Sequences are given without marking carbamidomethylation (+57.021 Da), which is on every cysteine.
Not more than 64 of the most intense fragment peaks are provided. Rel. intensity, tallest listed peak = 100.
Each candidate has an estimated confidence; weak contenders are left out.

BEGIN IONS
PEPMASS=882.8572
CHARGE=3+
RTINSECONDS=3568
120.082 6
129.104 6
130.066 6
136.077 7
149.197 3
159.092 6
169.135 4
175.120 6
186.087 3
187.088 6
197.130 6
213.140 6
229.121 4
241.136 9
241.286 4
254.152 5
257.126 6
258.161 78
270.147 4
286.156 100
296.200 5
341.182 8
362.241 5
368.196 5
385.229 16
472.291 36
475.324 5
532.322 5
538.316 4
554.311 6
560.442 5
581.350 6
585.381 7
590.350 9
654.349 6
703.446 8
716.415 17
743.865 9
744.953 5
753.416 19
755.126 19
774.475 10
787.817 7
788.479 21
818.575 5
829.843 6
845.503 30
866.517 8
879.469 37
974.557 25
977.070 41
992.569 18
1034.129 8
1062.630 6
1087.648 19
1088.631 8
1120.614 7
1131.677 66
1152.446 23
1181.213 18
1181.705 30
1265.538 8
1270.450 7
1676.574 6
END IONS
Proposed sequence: WVVPVLPKGELEVLLEAAIDLSKK, probability 99%
Bond coverage: 12 of 23
Species: Homo sapiens
Residues whose order the peaks leave open: W1-V2, P4-V5, P7-L14, S22-K24
Peak identities:
| m/z | ion |
|---|---|
| 362.241 | y_3 +SKK |
| 475.324 | y_4 +L |
| 590.350 | y_5 +D |
| 703.446 | y_6 +I |
| 774.475 | y_7 +A |
| 845.503 | y_8 +A |
| 974.557 | y_9 +E |
| 1087.648 | y_10 +L |
| 977.070 | y_18 2+ |
| 1131.677 | y_21 2+ +PVL |
| 1181.213 | y_22 2+ +V |
| 286.156 | b_2 +WV |
| 385.229 | b_3 +V |
| 581.350 | b_5 +PV |
| 129.104 | y_1-H2O |
| 1088.631 | b_10-NH3 |
| 258.161 | a_2 |
| 169.135 | int VP-CO |
| 197.130 | int VP |
| 229.121 | int EV |
| 296.200 | int VVP |
| 654.349 | int PKGELE |
| 159.092 | immonium W |
| 1181.705 | y_22 2+ 13C |

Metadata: Species of origin: Homo sapiens. Proteolysis was carried out with trypsin. The fragments were produced by HCD.